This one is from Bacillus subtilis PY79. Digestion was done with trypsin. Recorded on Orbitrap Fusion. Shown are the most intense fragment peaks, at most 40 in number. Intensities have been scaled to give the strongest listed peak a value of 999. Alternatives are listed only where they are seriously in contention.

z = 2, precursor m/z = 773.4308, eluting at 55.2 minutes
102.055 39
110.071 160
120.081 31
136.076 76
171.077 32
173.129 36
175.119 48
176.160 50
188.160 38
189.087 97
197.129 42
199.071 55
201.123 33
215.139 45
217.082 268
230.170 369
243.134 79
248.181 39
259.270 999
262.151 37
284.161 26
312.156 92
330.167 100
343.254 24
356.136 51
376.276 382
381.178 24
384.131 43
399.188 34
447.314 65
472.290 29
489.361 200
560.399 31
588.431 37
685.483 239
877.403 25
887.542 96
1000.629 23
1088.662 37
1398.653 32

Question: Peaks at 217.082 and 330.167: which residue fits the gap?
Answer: A residue mass of 113.084, that of leucine or isoleucine (L/I), matches the observed gap of 113.085.

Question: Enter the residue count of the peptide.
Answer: 12 residues.

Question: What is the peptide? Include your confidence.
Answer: SELESIDSPVIK[TMT6plex] (confidence 99%)

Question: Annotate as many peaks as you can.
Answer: 102.055 is imm E, 189.087 is a2, 199.071 is b2-H2O, 217.082 is b2, 230.170 is intact tag, 284.161 is internal-SPV, 312.156 is b3-H2O, 330.167 is b3, 376.276 is y1, 399.188 is internal-DSPV, 489.361 is y2, 588.431 is y3, 685.483 is y4, 887.542 is y6, 1000.629 is y7

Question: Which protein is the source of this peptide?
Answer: Ornithine aminotransferase (rocD, P38021), residues 324 to 335.